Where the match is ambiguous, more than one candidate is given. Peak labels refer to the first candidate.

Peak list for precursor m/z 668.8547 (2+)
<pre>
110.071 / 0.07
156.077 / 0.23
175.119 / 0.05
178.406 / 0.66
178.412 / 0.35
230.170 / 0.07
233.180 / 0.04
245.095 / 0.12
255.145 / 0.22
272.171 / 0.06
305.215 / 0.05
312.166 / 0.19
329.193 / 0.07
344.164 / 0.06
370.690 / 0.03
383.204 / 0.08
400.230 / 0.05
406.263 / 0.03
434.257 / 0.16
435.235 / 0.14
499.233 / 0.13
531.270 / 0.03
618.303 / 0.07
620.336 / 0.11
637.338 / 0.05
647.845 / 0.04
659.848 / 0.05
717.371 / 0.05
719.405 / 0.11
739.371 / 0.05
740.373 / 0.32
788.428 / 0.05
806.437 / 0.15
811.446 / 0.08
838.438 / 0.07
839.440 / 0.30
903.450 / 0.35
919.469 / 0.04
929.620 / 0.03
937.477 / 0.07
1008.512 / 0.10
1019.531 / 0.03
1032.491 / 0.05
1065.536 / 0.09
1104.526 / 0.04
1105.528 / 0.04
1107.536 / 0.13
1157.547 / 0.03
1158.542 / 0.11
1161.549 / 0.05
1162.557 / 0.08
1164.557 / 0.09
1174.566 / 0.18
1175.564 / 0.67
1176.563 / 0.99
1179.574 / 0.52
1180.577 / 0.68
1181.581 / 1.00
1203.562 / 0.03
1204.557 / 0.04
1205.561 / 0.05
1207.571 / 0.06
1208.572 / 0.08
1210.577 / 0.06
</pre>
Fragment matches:
175.119  y1 +R
272.171  y2 +P
329.193  y3 +G
400.230  y4 +A
531.270  y5 +M
618.303  y6 +S
717.371  y7 +V
903.450  y8 +W
434.257  b1 +[TMTpro]-E
620.336  b2 +W
719.405  b3 +V
806.437  b4 +S
937.477  b5 +M
1008.512  b6 +A
1065.536  b7 +G
255.145  y2-NH3
312.166  y3-NH3
383.204  y4-NH3
788.428  b4-H2O
919.469  b5-H2O
406.263  a1
659.848  prec-H2O^2
305.215  intact tag
Putative IDs:
1. [TMTpro]-EWVSMAGPR, probability 0.99
Elemental formula: C53[13C]7H94N14[15N]2O16S
Mass error: +1.4 ppm
Bond coverage: 8 of 8
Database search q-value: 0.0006
From protein: DNA replication licensing factor MCM2 (MCM2, P49736)
Residues whose order the peaks leave open: none

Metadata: Biological source: Homo sapiens. HCT116 NP-40 lysates treated 30 min with 1 mM metabolite or water, heated 48-58 °C, soluble fraction pooled, SP3 trypsin/LysC digestion, TMTpro labelling, basic RP fractionation (12 fractions), nanoLC-MS/MS on Orbitrap Fusion Lumos, HCD MS2. Experimental condition: strain: HCT116; material: cell lysate; extract: soluble fraction after 48-58 °C heat gradient; multiplexed treatments: water control, O-acetyl-ADP-ribose, ADP-ribose, nicotinamide, NAD, AMP (1 mM each). The enzyme used for digestion was trypsin. The peptide ions were fragmented by HCD; the mass spectrometer was Orbitrap Fusion Lumos.